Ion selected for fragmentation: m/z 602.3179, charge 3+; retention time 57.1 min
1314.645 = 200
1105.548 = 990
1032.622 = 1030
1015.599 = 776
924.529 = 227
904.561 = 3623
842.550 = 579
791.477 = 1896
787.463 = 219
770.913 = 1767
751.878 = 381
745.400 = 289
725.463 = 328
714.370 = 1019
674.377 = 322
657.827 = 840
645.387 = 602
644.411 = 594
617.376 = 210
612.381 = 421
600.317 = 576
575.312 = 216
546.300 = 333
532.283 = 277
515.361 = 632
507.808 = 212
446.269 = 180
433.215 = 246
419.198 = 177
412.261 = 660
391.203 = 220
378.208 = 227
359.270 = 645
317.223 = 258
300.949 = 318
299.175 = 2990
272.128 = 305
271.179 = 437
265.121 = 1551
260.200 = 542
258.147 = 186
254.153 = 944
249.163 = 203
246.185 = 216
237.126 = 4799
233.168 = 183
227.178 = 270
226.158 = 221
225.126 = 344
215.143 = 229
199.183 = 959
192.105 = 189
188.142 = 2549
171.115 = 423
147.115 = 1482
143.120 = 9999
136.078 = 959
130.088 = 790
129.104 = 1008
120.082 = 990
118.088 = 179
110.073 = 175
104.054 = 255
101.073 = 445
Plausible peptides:
- TYLLDGW[Dioxidation]HLVEEAVK: 85%
- anything else: 15%
Modified residues: dioxidation on W7
Backbone bonds with an ion: 12 of 14
Order taken from the database: T1-Y2, G6-W7
Interpreted peaks: imm. H = 110.073, y1-18 = 129.104, y1-17 = 130.088, imm. Y = 136.078, y1 = 147.115, a2 = 237.126, y2 = 246.185, b2 = 265.121, y3 = 317.223, b3 = 378.208, y4 = 446.269, y5 = 575.312, y10^2+ = 600.317, y11^2+ = 657.827, y6 = 674.377, y12^2+ = 714.370, y13^2+ = 770.913, y7 = 787.463, y8 = 924.529, y11 = 1314.645

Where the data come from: Sample conditions: material: bacterial cells; medium: meat simulation medium; time: exponential growth phase. Protease: trypsin. Note that the data were acquired on Q Exactive HF-X with HCD fragmentation.